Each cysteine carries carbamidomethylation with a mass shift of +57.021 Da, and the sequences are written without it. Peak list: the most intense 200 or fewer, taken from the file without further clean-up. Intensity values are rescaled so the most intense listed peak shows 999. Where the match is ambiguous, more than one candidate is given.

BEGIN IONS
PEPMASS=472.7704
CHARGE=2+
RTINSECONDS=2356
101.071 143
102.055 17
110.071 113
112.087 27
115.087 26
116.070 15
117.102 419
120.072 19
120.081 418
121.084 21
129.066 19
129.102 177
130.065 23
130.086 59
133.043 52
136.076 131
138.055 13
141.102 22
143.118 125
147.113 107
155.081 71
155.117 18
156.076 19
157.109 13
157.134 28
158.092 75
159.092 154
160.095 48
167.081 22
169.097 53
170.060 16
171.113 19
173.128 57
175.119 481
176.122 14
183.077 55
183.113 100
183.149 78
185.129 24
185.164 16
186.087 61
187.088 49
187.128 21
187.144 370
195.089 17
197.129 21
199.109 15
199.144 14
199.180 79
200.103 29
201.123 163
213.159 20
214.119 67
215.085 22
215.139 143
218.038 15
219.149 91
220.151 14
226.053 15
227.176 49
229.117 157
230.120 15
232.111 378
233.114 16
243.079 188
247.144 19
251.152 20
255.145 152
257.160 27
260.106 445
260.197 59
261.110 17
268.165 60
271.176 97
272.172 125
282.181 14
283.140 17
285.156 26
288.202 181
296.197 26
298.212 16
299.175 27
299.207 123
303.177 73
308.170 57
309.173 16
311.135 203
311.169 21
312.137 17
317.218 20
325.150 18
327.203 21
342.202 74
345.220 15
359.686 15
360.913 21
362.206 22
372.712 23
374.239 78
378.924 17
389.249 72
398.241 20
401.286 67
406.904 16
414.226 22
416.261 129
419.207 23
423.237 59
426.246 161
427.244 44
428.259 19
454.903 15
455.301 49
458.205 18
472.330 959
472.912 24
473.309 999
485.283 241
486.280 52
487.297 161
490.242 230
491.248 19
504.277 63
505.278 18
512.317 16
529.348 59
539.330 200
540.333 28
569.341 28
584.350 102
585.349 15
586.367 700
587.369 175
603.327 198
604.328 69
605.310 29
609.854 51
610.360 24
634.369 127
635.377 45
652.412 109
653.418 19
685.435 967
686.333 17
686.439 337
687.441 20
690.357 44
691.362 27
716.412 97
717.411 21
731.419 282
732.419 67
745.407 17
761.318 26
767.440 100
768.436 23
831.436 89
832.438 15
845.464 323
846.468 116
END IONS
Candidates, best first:
1. VCVGQILR - 99%
PTMs: only the fixed ones
Calculated monoisotopic mass: 943.5273 Da
Precursor error: -1.1 ppm
Backbone bonds with an ion: 7 of 7
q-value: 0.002
From protein: Focadhesin (Focad, A2AKG8)
Protein's organism: Mus musculus
Neutral mass: 943.526 Da
Residues the ladder does not order: none
Peak annotations: 685.44 [y6], 586.37 [y5], 175.12 [y1], 260.11 [b2], 232.11 [a2], 686.44 [y6 iso1], 845.46 [y7], 288.20 [y2], 587.37 [y5 iso1], 101.07 [imm. Q], 846.47 [y7 iso1], 271.18 [y2-NH3], 158.09 [y1-NH3], 401.29 [y3], 423.24 [y7++], 529.35 [y4], 133.04 [imm. C(cam)], 569.34 [y5-NH3], 112.09 [imm. R-NH3], 285.16 [internal VGQ], 687.44 [y6 iso2], 398.24 [internal VGQI], 261.11 [b2 iso1], 512.32 [y4-NH3], 233.11 [a2 iso1], 176.12 [y1 iso1], 157.11 [y1-H2O]

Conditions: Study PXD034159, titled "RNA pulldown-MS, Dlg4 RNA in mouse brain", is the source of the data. Source species: Mus musculus. Protease for the digest: trypsin. MS instrument: Q Exactive HF.